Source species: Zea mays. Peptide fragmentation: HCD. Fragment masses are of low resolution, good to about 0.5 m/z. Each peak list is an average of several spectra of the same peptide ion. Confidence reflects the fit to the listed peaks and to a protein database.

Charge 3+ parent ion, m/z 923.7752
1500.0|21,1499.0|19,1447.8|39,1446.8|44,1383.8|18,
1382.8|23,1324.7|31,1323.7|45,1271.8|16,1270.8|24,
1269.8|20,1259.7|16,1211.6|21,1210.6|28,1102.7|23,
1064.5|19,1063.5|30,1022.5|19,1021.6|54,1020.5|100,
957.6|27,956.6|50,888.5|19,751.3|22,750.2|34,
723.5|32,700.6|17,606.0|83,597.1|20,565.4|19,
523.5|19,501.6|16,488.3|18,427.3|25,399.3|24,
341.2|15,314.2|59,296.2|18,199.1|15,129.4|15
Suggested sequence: KGTSTM[Oxidation]TPENFLPTDIPATWAAM[Oxidation]EK (90%)
Chemical formula: C121H189N29O41S2
Calculated mass: 2768.3037 Da
Explained intensity: 47%
Order not shown by the fragments: K1-T7, P8-N10, P13-I16, P17-W20, A21-K25
Fragment ions:
565.4  y5
1020.5  y9
1446.8  y13
723.5  b7
1063.5  b10
1210.6  b11
606.0  b11^2
1323.7  b12
1021.6  y9 13C
1064.5  b10 13C
1211.6  b11 13C
1324.7  b12 13C
1447.8  y13 13C